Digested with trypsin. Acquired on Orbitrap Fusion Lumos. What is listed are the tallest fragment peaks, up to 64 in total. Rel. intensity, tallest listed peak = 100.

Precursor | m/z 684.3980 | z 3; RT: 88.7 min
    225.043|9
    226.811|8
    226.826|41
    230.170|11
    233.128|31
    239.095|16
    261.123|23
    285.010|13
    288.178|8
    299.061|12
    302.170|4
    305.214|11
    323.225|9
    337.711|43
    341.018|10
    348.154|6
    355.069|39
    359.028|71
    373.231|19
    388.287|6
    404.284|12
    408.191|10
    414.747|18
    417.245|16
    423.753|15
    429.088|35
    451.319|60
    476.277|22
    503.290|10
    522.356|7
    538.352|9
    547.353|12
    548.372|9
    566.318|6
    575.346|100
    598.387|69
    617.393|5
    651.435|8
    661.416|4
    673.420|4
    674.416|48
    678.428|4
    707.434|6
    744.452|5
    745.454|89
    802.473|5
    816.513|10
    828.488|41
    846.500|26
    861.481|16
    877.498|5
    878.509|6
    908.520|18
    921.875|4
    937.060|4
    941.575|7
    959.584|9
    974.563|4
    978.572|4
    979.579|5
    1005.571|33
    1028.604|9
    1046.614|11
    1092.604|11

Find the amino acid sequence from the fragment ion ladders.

With a charge of 3+, the precursor at m/z 684.3980 amounts to 2050.172 Da as a neutral molecule.

In the y series, reading runs from the C-terminus and begins at water plus a proton (19.018):
y1 451.319: +432.301 = K(+304.21)
y2 598.387: +147.068 = F
y4 908.520: +310.133 = maybe F + Y; order not shown
y5 1005.571: +97.051 = P
y6 1092.604: +87.033 = S
What remains between the final y ion and the whole peptide (MH+)? 958.58 = a gap, not read here

Start at 1.007 (a proton) and follow the b series from the N-terminus:
b2 476.277: +475.270 = maybe G + N, after taking off the terminal +304.21; order not shown
b3 575.346: +99.069 = V
b4 674.416: +99.070 = V
b5 745.454: +71.038 = A
b6 846.500: +101.046 = T
b7 959.584: +113.084 = L/I
b8 1046.614: +87.030 = S

Putting the steps together: <475.270>VVATLSP<310.133>FK[+304.2071]. This is not a full sequence. Mass does not tell L from I, so L stands for either.

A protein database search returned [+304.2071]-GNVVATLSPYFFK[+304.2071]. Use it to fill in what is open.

The gap of 475.270 is [+304.2071]-GN, calculated 475.272.
The gap of 310.133 is YF, calculated 310.132.
Its calculated mass is 2050.175 Da, and the precursor gives 2050.172.

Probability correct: 0.99
Annotation:
y1+ 451.319
y2+ 598.387
y3++ 373.231
y4+ 908.520
y5+ 1005.571
y5++ 503.290
y6+ 1092.604
b2+ 476.277
b3+ 575.346
b4+ 674.416
b5+ 745.454
b6+ 846.500
b7+ 959.584
b8+ 1046.614
b6-H2O+ 828.488
b7-H2O+ 941.575
b8-H2O+ 1028.604
a3+ 547.353
internal PY-CO 233.128
internal PY 261.123
internal TLS 302.170
internal SPY 348.154
internal PYF 408.191
tag ion 305.214